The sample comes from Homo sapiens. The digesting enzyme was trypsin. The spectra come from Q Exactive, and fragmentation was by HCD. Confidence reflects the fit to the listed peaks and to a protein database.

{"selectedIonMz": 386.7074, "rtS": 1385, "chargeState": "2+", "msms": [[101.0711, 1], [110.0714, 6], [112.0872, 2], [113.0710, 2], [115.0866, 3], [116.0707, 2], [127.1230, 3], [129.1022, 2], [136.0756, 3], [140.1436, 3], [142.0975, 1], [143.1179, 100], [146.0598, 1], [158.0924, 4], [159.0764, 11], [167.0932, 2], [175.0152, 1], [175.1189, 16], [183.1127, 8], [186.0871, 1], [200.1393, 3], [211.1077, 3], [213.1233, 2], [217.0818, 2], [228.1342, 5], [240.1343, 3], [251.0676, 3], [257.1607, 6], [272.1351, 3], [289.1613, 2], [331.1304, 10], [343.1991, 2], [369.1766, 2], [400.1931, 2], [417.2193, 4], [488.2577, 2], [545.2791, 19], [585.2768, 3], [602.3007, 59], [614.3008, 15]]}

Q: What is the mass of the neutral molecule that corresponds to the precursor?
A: With 1.00728 as the proton mass, (m/z − 1.00728) × 2 = 771.400 Da.

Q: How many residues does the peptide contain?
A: It has 7 residues.

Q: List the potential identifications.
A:
* (cam)-IGGAQNR, 85%

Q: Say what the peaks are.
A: 143.1179 a1+, 602.3007 y6+, 545.2791 y5+, 175.1189 y1+, 257.1607 a3+, 228.1342 b2+, 158.0924 y1-NH3+, 417.2193 y3+, 200.1393 a2+, 272.1351 y2-NH3+, 585.2768 y6-NH3+, 289.1613 y2+, 488.2577 y4+, 400.1931 y3-NH3+, 112.0872 Imm-R-NH3, 101.0711 Imm-Q, 186.0871 int(GGA)

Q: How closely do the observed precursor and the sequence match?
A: By calculation the m/z is 386.7067, which means an error of +1.9 ppm.

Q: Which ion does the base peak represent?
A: The ion a1+ gives the peak at m/z 143.1179; it corresponds to the first residue (I), charge 1+, minus CO.